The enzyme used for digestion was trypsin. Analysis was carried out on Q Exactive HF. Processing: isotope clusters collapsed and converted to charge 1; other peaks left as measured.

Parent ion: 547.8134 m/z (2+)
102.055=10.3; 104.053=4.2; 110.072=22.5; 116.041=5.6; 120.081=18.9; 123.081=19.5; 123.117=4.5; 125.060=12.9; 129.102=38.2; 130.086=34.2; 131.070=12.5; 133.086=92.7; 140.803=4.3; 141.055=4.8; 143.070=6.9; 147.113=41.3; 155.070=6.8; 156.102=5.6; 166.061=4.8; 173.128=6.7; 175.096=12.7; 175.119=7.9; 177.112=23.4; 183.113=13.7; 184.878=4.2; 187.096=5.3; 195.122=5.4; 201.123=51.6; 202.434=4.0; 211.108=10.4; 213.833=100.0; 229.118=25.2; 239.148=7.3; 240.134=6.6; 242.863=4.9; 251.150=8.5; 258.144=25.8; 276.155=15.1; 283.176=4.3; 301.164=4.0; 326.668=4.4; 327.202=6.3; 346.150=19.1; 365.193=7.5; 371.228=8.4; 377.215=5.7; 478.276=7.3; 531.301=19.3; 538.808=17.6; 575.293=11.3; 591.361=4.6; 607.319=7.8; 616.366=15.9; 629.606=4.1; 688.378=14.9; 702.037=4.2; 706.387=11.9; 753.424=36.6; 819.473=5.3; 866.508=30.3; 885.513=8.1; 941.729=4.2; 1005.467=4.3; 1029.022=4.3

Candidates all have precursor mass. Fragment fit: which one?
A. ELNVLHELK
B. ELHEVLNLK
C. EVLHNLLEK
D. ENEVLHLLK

C, that is, EVLHNLLEK. Count the b and y ions that match: 2 for A, 1 for B, 10 for C and 1 for D.

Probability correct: 99%
Peak identities: 102.055 [a1] | 110.072 [imm(H)] | 129.102 [y1-H2O] | 130.086 [y1-NH3] | 147.113 [y1] | 201.123 [a2] | 211.108 [b2-H2O] | 229.118 [b2] | 240.134 [b4(2+)] | 251.150 [internal LH] | 258.144 [y2-H2O] | 276.155 [y2] | 365.193 [internal LHN] | 371.228 [y3-H2O] | 377.215 [y6(2+)] | 478.276 [internal LHNL] | 538.808 [precursor-H2O(2+)] | 575.293 [b5-H2O] | 616.366 [y5] | 688.378 [b6-H2O] | 706.387 [b6] | 753.424 [y6] | 819.473 [b7] | 866.508 [y7]